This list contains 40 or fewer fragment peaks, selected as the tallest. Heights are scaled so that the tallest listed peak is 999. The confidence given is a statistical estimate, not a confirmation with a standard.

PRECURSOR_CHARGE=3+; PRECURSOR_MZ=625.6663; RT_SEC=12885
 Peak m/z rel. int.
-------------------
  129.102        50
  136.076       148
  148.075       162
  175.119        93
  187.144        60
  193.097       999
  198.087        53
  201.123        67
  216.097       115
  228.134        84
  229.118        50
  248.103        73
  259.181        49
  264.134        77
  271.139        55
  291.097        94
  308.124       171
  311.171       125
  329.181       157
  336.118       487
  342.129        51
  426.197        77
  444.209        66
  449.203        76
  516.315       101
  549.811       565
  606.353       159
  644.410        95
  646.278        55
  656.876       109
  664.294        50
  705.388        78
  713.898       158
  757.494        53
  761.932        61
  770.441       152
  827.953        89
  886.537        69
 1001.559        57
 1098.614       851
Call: [Carbamidomethyl]-YDLNTLPDELKELVR
Estimated probability: 0.85
Close rivals: something unlisted (prob. 0.15)
Calculated mass: 1873.9785 Da; Precursor mass error: -0.8 ppm; Intensity explained: 89%; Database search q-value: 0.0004; Observed mass: 1873.977 Da
Peak identities: 175.119 y1 | 516.315 y4 | 644.410 y5 | 757.494 y6 | 886.537 y7 | 1001.559 y8 | 1098.614 y9 | 549.811 y9++ | 606.353 y10++ | 656.876 y11++ | 713.898 y12++ | 770.441 y13++ | 827.953 y14++ | 336.118 b2 | 449.203 b3 | 664.294 b5 | 705.388 y12-NH3++ | 761.932 y13-NH3++ | 646.278 b5-H2O | 193.097 a1 | 308.124 a2 | 198.087 internal NT-H2O | 201.123 internal DL-CO | 216.097 internal NT | 228.134 internal LN | 229.118 internal DL | 311.171 internal LNT-H2O | 329.181 internal LNT | 342.129 internal PDE | 444.209 internal DLNT | 136.076 immonium Y

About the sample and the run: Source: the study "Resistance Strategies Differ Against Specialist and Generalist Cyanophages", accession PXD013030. Sample details: organism: Synechococcus; treatment: cyanophage infection. Proteolysis was carried out with trypsin. Which instrument and fragmentation? Q Exactive and HCD.